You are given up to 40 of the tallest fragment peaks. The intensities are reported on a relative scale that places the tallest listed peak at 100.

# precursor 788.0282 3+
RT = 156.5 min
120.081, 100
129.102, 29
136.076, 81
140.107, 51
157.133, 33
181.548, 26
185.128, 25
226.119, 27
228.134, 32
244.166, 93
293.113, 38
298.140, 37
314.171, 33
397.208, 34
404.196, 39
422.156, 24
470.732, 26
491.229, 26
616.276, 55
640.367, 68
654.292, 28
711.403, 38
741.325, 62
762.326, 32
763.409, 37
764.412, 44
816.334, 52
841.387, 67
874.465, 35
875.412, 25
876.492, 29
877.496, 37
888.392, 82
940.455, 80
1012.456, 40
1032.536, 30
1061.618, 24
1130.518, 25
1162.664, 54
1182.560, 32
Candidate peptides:
1. MQK[+56.0262]GDPQVYEELFSYSC[+57.0215]PK (0.60)
What each peak is:
Imm-F: 120.081
y1-H2O: 129.102
Imm-Y: 136.076
int(PQ): 226.119
int(QV): 228.134
y2: 244.166
int(YE): 293.113
y3: 404.196
int(YEE): 422.156
b8^2: 470.732
y4: 491.229
b5: 616.276
y5: 654.292
y6: 741.325
b7: 841.387
y7: 888.392
b8: 940.455
y9: 1130.518

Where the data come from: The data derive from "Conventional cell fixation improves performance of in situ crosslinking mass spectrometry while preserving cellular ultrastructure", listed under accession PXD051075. Species listed for the study: Escherichia coli and Homo sapiens. Recorded for this sample: strain: A549; material: cells; treatment: 4% formaldehyde fixation; dose: 1 mM labeling reagent; time: 30 min labeling; medium: Ham's F-12K with 10% FBS. Proteolysis: trypsin. Peptides were fragmented with HCD and the spectra were recorded on Orbitrap Eclipse.